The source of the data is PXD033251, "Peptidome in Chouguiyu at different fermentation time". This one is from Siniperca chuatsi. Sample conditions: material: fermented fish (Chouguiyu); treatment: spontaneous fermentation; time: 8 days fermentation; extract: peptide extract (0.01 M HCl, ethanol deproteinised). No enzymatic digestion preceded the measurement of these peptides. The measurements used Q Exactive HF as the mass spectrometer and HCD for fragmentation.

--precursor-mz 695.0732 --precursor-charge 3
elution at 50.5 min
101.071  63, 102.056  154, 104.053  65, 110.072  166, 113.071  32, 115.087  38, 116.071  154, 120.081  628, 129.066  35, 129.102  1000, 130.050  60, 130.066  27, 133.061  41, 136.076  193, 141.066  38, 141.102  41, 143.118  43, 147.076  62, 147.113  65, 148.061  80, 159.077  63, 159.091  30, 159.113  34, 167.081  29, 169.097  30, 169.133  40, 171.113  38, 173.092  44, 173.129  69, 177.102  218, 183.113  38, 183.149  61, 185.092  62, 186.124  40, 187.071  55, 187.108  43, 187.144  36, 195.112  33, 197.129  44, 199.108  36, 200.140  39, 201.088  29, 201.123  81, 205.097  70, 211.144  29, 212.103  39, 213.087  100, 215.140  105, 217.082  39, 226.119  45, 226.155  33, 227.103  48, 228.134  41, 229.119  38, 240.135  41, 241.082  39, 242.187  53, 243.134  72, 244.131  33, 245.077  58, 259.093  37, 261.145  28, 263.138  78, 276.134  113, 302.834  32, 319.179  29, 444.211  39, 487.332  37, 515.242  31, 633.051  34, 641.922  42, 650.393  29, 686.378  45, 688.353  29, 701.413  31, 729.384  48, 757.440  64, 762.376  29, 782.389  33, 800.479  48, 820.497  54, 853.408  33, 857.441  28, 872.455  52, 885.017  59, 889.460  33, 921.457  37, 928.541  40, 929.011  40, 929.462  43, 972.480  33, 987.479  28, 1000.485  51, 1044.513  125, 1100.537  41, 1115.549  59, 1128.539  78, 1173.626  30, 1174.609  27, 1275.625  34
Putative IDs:
* ADKEIEDLKIKVVDLAGVK	0.85
* something else	0.15
Mods: none | Chemical formula: C93H163N23O30 | Calculated mass: 2082.1936 Da | Bonds covered: 8 of 18 | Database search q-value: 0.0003
Ions assigned: {"102.06": "immonium E", "129.10": "y1-H2O", "147.11": "y1", "159.08": "a2", "187.07": "b2", "444.21": "b4", "487.33": "y5", "641.92": "y12++", "701.41": "y7", "800.48": "y8", "820.50": "y15++", "885.02": "y16++"}